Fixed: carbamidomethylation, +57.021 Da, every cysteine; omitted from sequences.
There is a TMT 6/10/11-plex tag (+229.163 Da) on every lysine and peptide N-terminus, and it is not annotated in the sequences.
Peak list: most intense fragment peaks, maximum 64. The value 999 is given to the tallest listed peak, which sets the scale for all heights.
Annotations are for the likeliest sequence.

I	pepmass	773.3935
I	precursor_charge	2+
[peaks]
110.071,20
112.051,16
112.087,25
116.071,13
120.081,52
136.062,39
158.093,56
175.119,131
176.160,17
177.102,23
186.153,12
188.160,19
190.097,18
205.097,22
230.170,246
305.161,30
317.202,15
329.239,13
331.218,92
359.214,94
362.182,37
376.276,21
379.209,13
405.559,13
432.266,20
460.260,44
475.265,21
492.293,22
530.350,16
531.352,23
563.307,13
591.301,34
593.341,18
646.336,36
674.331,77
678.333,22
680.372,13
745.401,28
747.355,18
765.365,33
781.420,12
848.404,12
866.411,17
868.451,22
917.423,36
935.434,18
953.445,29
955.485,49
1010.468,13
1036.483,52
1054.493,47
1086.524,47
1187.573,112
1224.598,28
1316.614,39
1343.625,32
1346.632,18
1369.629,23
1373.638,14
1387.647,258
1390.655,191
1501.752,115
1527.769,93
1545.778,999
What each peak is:
y1	175.119
y3	379.209
y4	492.293
y5	593.341
y6	680.372
y7	781.420
y8	868.451
y9	955.485
y10	1086.524
y11	1187.573
b1	359.214
b2	460.260
b3	591.301
b4	678.333
b5	765.365
b6	866.411
b7	953.445
b8	1054.493
b10	1224.598
y1-NH3	158.093
y2-NH3	305.161
y3-NH3	362.182
y4-NH3	475.265
b5-H2O	747.355
b6-H2O	848.404
b7-H2O	935.434
b8-H2O	1036.483
a1	331.218
a2	432.266
a3	563.307
precursor	1545.778
immonium R-NH3	112.087
immonium F	120.081
intact tag	230.170
Hits:
1. ETMSSTSTLGFR, 99%
Protein match: Inositol-trisphosphate 3-kinase C (ITPKC, Q96DU7)
Order not shown by the fragments: none

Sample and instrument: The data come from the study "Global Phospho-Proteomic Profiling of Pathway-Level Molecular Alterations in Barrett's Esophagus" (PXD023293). organism=Homo sapiens. Sample details: material: esophageal biopsy; multiplexed: Barrett's esophagus, paired adjacent normal and non-Barrett's control biopsies. Proteolytic enzyme: trypsin. Instrument of acquisition: Q Exactive HF-X. Where isotope peaks gave a fragment's charge, it was converted to its singly charged m/z.